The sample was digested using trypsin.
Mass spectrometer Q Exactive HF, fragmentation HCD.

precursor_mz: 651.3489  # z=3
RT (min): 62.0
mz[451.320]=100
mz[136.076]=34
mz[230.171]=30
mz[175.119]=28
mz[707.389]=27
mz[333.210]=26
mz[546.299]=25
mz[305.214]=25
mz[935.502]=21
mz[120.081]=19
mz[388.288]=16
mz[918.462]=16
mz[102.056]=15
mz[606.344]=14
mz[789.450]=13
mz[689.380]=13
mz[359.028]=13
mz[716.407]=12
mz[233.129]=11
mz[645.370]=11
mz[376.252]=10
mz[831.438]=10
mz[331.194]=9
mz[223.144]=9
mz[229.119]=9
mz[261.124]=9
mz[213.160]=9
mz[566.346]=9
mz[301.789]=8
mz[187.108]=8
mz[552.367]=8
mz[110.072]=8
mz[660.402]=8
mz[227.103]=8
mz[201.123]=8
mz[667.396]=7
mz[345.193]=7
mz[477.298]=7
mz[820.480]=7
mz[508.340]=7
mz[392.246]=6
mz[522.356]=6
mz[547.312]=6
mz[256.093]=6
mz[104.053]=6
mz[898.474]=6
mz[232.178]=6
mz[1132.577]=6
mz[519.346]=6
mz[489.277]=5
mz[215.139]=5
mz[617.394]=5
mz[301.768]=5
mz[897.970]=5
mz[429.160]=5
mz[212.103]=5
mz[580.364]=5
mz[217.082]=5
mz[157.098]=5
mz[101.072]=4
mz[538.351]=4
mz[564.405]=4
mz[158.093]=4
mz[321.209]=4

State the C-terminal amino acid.
Arginine, R.

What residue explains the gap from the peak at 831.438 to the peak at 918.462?
A residue mass of 87.032, that of serine (S), matches the observed gap of 87.024.

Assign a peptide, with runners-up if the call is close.
[TMTpro]-ATETIDVSDAVGSNIR
Confidence: firm
Runners-up: n/a

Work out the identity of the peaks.
102.056  E immonium
158.093  y1-NH3
175.119  y1
305.214  whole tag
376.252  b1
477.298  b2
489.277  y4
546.299  y5
606.344  b3
645.370  y6
689.380  b4-H2O
707.389  b4
716.407  y7
820.480  b5
831.438  y8
918.462  y9
935.502  b6
1132.577  y11

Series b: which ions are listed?
b1, b2, b3, b4, b5 and b6.

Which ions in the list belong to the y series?
y1, y4, y5, y6, y7, y8, y9 and y11.

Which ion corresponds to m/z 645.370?
At m/z 645.370 the ion is y6, which denotes the last 6 residues (VGSNIR), charge 1+.

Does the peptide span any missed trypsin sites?
Zero missed sites.